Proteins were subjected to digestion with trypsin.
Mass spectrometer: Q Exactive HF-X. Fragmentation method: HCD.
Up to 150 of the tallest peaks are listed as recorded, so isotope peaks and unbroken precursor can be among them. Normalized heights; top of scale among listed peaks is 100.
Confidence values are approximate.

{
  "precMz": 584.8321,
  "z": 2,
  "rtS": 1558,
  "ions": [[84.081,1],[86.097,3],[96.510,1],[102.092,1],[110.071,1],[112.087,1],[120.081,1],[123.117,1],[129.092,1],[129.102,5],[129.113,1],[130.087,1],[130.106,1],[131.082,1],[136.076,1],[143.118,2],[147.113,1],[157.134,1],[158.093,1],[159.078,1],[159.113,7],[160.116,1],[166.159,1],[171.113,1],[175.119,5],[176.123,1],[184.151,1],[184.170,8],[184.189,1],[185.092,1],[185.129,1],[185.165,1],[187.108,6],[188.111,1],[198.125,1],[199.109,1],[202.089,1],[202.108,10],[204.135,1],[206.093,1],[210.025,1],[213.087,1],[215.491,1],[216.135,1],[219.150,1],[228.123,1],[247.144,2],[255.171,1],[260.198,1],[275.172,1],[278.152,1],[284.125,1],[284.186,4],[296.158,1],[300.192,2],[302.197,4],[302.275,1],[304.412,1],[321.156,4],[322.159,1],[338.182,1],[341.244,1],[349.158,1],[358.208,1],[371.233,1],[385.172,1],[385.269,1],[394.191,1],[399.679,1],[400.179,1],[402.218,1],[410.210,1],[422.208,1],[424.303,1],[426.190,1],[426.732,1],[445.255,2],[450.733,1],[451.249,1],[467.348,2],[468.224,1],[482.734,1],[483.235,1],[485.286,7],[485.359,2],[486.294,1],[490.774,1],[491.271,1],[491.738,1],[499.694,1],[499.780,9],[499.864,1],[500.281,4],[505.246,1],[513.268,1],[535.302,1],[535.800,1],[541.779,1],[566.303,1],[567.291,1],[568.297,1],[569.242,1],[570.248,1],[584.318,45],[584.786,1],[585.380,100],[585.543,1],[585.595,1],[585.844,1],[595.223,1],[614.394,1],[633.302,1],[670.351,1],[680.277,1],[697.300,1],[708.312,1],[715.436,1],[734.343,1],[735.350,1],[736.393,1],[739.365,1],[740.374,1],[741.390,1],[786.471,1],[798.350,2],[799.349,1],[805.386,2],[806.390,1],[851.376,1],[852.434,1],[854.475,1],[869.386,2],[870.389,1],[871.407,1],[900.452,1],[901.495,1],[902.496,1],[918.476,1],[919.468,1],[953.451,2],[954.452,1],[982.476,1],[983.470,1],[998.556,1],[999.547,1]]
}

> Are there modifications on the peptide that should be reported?
No modification to report.

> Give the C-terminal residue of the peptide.
K (lysine).

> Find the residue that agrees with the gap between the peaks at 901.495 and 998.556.
A gap of 97.061 fits proline (P), residue mass 97.053.

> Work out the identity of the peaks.
147.11 [y1+ +K] | 260.20 [y2+ +I] | 614.39 [y5+ +KPE] | 715.44 [y6+ +T] | 786.47 [y7+ +A] | 901.50 [y8+ +D] | 451.25 [y8++] | 998.56 [y9+ +P] | 499.78 [y9++] | 535.30 [y10++ +A] | 171.11 [b2+ +VA] | 129.10 [y1-H2O+] | 130.09 [y1-NH3+] | 371.23 [y3-H2O+] | 490.77 [y9-H2O++] | 143.12 [a2+] | 84.08 [K-NH3 immonium] | 86.10 [L/I immonium] | 130.11 [y1-H2O+ M+1] | 491.27 [y9-H2O++ M+1] | 500.28 [y9++ M+1] | 535.80 [y10++ M+1] | 902.50 [y8+ M+1]

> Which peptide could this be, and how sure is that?
VAPDATKPEIK - confident, 99%
Looks chimeric with: SVLATQM(+15.99)M(+15.99)AGK (2+), giving 187.11 [b2+] | 204.14 [y2+] | 275.17 [y3+] | 300.19 [b3+] | 422.21 [y4+] | 569.24 [y5+] | 697.30 [y6+] | 798.35 [y7+] | 869.39 [y8+] | 982.48 [y9+]